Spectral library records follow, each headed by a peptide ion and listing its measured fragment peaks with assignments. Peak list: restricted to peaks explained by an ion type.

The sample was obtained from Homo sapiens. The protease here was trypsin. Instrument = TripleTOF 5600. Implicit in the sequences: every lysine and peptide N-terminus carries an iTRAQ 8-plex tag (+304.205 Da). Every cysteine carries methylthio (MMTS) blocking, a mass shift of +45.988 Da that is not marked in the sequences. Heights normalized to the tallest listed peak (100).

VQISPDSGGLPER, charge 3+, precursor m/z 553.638
101.07 ... 9 Q immonium
175.12 ... 24 y1
185.09 ... 14 internal SP
199.11 ... 5 internal PE-CO
213.09 ... 19 internal PD
227.10 ... 9 internal PE
282.11 ... 4 internal SPD-H2O
300.12 ... 8 internal SPD
376.29 ... 16 a1
384.19 ... 27 y3-NH3
401.22 ... 26 y3
404.28 ... 100 b1
504.34 ... 10 a2
514.29 ... 5 y4
532.34 ... 8 b2
571.32 ... 14 y5
628.34 ... 25 y6
645.42 ... 31 b3
714.44 ... 9 b4-H2O
715.38 ... 77 y7
732.46 ... 14 b4
812.39 ... 7 y8-H2O
830.41 ... 41 y8
909.44 ... 4 y9-H2O
927.45 ... 4 y9
1014.49 ... 7 y10
Est. probability: 99%

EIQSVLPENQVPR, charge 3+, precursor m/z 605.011
175.12 ... 37 y1
272.17 ... 25 y2
305.21 ... 21 tag ion
420.23 ... 16 y7 2+
434.25 ... 100 b1
742.38 ... 12 y6
744.41 ... 20 b4-H2O
839.43 ... 62 y7
861.50 ... 25 b5
952.51 ... 21 y8
Est. probability: 99%